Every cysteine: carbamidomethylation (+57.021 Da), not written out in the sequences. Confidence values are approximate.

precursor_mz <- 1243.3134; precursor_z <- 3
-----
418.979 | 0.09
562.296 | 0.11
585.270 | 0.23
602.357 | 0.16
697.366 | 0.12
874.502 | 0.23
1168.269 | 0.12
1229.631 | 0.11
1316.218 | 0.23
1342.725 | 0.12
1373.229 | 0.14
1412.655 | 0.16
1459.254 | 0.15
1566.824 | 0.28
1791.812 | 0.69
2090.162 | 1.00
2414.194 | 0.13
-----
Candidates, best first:
1) GVAPCIVDGDIGQGDLAPPAALGAAVLGEQVVDLRDAK, probability 60%
2) none of these, probability 40%
Peak assignments:
| m/z | ion |
|---|---|
| 2090.162 | y(21)+ |
| 1566.824 | y(15)-NH3+ |
| 1316.218 | y(27)++ |
| 585.270 | int. PCIVD |
| 602.357 | y(5)+ |
| 1342.725 | y(12)+ |
| 697.366 | b(7)+ |
| 1229.631 | y(11)+ |

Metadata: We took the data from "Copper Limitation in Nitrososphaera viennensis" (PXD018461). The biological source of the sample is Nitrososphaera viennensis EN76. Proteins were digested with trypsin. Measured on Q Exactive Plus. The peak lists were processed by MaxQuant, which moves fragments of known charge to their 1+ m/z.